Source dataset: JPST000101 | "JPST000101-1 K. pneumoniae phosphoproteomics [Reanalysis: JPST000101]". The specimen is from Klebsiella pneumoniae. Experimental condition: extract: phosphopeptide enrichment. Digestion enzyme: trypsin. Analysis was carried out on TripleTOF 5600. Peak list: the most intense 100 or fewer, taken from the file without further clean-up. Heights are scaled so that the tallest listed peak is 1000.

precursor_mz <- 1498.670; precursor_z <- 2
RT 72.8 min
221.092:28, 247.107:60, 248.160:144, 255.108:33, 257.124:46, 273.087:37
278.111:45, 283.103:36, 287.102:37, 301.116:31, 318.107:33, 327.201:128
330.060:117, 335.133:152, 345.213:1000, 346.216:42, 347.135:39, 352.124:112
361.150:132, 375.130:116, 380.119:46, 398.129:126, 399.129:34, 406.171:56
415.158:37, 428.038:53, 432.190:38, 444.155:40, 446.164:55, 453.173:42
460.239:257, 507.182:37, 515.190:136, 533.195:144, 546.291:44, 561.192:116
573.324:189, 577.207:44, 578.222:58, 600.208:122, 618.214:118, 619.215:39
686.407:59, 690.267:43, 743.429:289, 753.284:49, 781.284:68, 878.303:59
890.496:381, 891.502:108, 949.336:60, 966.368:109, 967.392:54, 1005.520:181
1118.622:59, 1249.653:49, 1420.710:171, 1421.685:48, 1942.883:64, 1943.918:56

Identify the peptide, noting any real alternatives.
AGDGNYGYNAATEEYGNMIDFGILDPTK, almost certain

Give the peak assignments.
345.213 -> y(3); 890.496 -> y(8); 743.429 -> y(7); 460.239 -> y(4); 573.324 -> y(5); 1005.520 -> y(9); 1420.710 -> y(13); 335.133 -> internal GNY; 248.160 -> y(2); 327.201 -> y(3)-H2O; 398.129 -> b(5)-NH3; 618.214 -> b(7)-NH3; 561.192 -> b(6)-NH3; 966.368 -> b(10)-NH3; 891.502 -> y(8) 13C; 781.284 -> b(8)-NH3; 686.407 -> y(6); 578.222 -> b(6); 406.171 -> internal GYNA; 1249.653 -> y(11); 257.124 -> internal NAA; 278.111 -> internal NY; 346.216 -> y(3) 13C; 619.215 -> b(7)-NH3 13C; 415.158 -> b(5); 283.103 -> b(4)-H2O; 399.129 -> b(5)-NH3 13C; 301.116 -> b(4); 221.092 -> internal YG

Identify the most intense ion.
m/z: 345.213 | Ion: y(3) | Description: the last 3 residues (PTK), charge 1+